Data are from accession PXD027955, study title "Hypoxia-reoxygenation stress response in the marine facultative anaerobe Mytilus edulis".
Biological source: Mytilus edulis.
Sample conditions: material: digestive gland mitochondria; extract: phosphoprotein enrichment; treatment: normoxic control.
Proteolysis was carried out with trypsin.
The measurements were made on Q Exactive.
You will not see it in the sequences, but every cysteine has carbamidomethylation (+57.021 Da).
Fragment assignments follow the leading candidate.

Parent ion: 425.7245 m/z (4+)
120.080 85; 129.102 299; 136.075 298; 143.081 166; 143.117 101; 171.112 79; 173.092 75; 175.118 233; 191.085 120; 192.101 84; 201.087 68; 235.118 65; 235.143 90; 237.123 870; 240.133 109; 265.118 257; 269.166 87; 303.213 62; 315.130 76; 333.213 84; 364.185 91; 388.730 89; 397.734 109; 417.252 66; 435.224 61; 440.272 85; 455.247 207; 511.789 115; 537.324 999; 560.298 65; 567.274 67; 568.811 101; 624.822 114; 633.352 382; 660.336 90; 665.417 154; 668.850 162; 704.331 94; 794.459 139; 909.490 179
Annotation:
ion	m/z
y1 +R	175.118
y2 +K	303.213
y3 +H	440.272
y4 +P	537.324
y4²⁺	269.166
y5 +K	665.417
y5²⁺	333.213
y6 +E	794.459
y6²⁺	397.734
y7 +D	909.490
y7²⁺	455.247
y8²⁺ +L	511.789
y9²⁺ +N	568.811
y11²⁺ +AE	668.850
b2 +TY	265.118
b3 +V	364.185
b4 +A	435.224
y6-H2O²⁺	388.730
y9-NH3²⁺	560.298
y10-NH3²⁺	624.822
y11-NH3²⁺	660.336
a2	237.123
VA-CO internal	143.117
VA internal	171.112
AE-CO internal	173.092
AE internal	201.087
PH internal	235.118
AEN internal	315.130
Imm-Y	136.075
Match: TYVAENLDEKPHKR (very high, 99%)
Elemental formula: C74H118N22O24
Theoretical neutral mass: 1698.8689 Da
Mass error: -0.0 ppm
Explained intensity: 77%
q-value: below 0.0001
From protein: ARRB (MEDL_37092, A0A8S3SZS6)
Position in protein: 160-173
Taxon: Mytilus edulis
Residues whose order the peaks leave open: T1-Y2